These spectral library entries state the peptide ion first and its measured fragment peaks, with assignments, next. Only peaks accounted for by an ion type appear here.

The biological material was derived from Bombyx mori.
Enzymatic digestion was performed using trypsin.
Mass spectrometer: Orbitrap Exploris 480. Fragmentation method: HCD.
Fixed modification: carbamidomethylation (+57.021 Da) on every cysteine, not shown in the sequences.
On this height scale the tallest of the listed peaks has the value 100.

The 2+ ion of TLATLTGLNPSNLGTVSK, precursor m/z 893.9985
173.093 12 internal-AT
173.129 8 internal-TV-CO
187.145 73 a2
197.128 8 b2-H2O
201.123 5 internal-TV
215.139 74 b2
234.145 26 y2
254.150 6 internal-LTG-H2O
268.166 21 b3-H2O
272.162 6 internal-LTG
286.177 33 b3
299.136 6 internal-NPS
316.189 7 y3-NH3
333.216 8 y3
369.215 44 b4-H2O
386.203 7 internal-TGLN
387.224 28 b4
434.263 9 y4
472.315 5 a5
482.301 17 b5-H2O
491.283 26 y5
500.312 6 b5
583.352 8 b6-H2O
604.368 15 y6
640.370 11 b7-H2O
718.412 10 y7
805.448 8 y8
884.483 8 y9-H2O
902.497 100 y9
999.521 8 y10-NH3
1016.540 53 y10
1129.623 13 y11
1169.624 5 y12-NH3
1186.646 47 y12
1269.690 5 y13-H2O
1270.689 5 y13-H2O M+1
1287.693 56 y13
1400.782 13 y14
1501.832 7 y15
Conf.: confident, 99%

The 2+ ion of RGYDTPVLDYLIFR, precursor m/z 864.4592
157.109 12 y1-H2O
158.093 8 y1-NH3
175.119 58 y1
197.129 6 internal-PV
233.166 6 internal-IF-CO
261.161 7 internal-IF
277.156 6 internal-YL
305.162 15 y2-NH3
322.188 9 y2
475.193 20 b4-NH3
492.221 100 b4
509.255 6 b9(2+)
593.268 9 b5
711.421 75 y5
789.392 6 b7
855.951 49 precursor-NH3(2+)
1000.479 9 b9-NH3
1017.502 60 b9
1135.653 22 y9
1180.573 17 b10
1236.703 59 y10
1293.655 13 b11
1406.725 8 b12
1553.807 6 b13
1554.818 6 b13 M+1
1571.820 10 y13
Conf.: confident, 99%

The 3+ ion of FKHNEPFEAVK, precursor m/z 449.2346
147.113 100 y1
246.181 29 y2
264.139 12 b4(2+)
276.172 8 b2
317.219 29 y3
328.661 17 b5(2+)
345.699 17 y6(2+)
348.157 32 internal-FEA
374.171 27 internal-EPF
377.189 16 b6(2+)
381.151 18 internal-HNE
395.218 11 b3-H2O
413.227 9 b3
428.249 9 y4-H2O
445.208 46 internal-PFEA
506.241 7 b8-H2O(2+)
515.248 9 b8(2+)
527.275 15 b4
535.768 7 y9(2+)
544.277 12 internal-PFEAV
593.330 40 y5
639.292 11 b5-NH3
656.316 15 b5
690.384 54 y6
Conf.: confident, 99%

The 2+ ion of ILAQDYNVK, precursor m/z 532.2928
129.102 30 y1-H2O
130.086 16 y1-NH3
136.076 29 Imm-Y
147.113 24 y1
157.134 10 internal-LA-CO
185.129 6 internal-LA
199.181 100 a2
200.103 9 internal-AQ
227.176 37 b2
244.094 5 internal-QD
246.182 8 y2
278.114 7 internal-YN
279.099 3 internal-DY
315.129 10 internal-AQD
343.199 5 y3-NH3
360.225 14 y3
393.141 9 internal-DYN
478.197 3 internal-AQDY
492.210 3 internal-DYNV
523.289 20 y4
638.314 20 y5
748.368 3 y6-H2O
749.349 12 y6-NH3
766.374 16 y6
820.389 5 y7-NH3
837.411 80 y7
950.496 22 y8
Conf.: confident, 99%

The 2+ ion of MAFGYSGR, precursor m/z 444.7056
104.053 83 Imm-M
112.087 10 Imm-R-NH3
120.081 96 Imm-F
136.076 22 Imm-Y
157.109 3 y1-H2O
158.092 18 y1-NH3
175.090 97 a2
175.119 37 y1
177.103 5 internal-FG-CO
191.118 12 internal-AF-CO
203.085 43 b2
205.097 7 internal-FG
215.114 6 y2-NH3
219.113 3 internal-AF
232.140 4 y2
276.135 4 internal-AFG
302.146 13 y3-NH3
319.173 15 y3
350.154 3 b3
368.162 3 internal-FGY
482.236 23 y4
521.246 3 y5-H2O
522.229 7 y5-NH3
539.258 100 y5
669.299 5 y6-NH3
686.328 100 y6
740.333 3 y7-NH3
757.363 55 y7
Conf.: confident, 99%

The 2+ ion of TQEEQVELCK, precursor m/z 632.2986
133.043 11 Imm-C(cam)
147.113 34 y1
202.119 12 a2
212.104 14 b2-H2O
213.087 9 b2-NH3
230.114 100 b2
289.134 7 y2-H2O
307.144 65 y2
359.156 16 b3
369.140 13 internal-QEE-H2O
387.150 19 internal-QEE
420.228 44 y3
531.262 14 y4-H2O
549.270 46 y4
572.767 10 y9-H2O(2+)
648.340 34 y5
759.373 15 y6-NH3
776.397 21 y6
905.441 35 y7
1016.474 11 y8-H2O
1034.485 79 y8
1145.513 13 y9-NH3
Conf.: confident, 99%